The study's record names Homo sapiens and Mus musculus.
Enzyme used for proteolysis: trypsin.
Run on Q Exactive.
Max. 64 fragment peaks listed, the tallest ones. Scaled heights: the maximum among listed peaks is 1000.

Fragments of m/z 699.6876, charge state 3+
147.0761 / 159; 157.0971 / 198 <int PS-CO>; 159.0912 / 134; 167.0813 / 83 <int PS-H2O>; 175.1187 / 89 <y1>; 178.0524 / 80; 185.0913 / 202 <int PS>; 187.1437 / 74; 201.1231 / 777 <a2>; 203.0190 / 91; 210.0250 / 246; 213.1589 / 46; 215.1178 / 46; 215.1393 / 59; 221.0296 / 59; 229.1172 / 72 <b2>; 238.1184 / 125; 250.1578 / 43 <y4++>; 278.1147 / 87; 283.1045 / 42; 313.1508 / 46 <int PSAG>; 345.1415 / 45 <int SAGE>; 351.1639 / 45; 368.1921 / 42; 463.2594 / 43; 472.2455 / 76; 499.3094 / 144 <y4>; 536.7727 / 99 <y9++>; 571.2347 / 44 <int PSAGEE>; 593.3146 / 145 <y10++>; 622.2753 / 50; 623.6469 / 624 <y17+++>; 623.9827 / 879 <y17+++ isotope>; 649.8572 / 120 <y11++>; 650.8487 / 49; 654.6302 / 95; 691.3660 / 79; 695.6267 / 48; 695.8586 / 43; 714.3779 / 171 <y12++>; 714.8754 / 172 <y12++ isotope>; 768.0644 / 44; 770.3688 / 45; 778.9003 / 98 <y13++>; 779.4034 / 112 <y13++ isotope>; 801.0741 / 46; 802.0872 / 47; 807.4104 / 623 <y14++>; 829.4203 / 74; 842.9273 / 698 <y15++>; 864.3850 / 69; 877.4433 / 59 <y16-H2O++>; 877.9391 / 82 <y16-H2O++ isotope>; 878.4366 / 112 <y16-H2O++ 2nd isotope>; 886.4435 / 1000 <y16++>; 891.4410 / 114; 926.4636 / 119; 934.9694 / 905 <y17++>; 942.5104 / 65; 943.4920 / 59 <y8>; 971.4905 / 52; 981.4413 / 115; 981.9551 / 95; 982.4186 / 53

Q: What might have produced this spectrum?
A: DLPSAGEEILEVESEPRAR
Assignment confidence: 99%